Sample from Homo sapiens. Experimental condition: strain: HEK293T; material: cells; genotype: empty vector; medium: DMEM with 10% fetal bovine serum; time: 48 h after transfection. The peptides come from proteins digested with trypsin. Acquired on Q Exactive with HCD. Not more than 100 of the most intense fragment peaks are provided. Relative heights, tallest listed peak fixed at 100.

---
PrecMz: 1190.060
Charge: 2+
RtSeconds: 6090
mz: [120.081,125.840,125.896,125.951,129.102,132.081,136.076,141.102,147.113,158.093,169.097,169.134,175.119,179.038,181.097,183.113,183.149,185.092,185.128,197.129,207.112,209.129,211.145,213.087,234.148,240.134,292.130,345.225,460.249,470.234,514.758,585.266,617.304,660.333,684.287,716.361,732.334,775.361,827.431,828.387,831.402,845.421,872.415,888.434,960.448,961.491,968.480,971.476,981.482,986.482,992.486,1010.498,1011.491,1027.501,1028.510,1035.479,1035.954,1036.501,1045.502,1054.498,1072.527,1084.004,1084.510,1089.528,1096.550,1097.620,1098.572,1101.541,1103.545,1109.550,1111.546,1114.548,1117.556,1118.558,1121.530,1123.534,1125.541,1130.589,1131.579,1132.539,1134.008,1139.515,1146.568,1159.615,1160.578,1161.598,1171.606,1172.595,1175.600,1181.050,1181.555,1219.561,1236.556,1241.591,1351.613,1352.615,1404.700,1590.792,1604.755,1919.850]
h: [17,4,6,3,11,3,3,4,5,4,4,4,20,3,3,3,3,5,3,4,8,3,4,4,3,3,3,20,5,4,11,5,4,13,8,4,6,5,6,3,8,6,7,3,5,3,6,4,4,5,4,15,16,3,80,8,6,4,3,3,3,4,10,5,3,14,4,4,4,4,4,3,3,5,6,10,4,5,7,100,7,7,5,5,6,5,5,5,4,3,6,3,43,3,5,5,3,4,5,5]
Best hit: N(+0.98)PPGFAFVEFEDPRDAEDAVR
Reliability: 0.99
Modifications: deamidation on N1 | Chemical formula: C106H151N27O36 | Calculated monoisotopic mass: 2378.0815 Da | Backbone bonds with an ion: 14 of 20 | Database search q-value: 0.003 | Precursor neutral mass: 2378.105 Da
Identified fragments:
mz,ion
175.119,y1
345.225,y3
460.249,y4
660.333,y6
775.361,y7
1028.510,y9
1035.479,y18^2
1084.004,y19^2
1132.539,y20^2
213.087,b2
585.266,b6
732.334,b7
831.402,b8
960.448,b9
1236.556,b11
1604.755,b14
1919.850,b17
158.093,y1-NH3
1010.498,y9-H2O
1011.491,y9-NH3
1125.541,y10-H2O
1123.534,y20-H2O^2
292.130,b3-H2O
185.092,a2
1181.050,prec-H2O^2
470.234,internal-PPGFA
617.304,internal-PPGFAF
684.287,internal-PRDAED
120.081,immonium F
1084.510,y19^2 isotope
1181.555,prec-H2O^2 isotope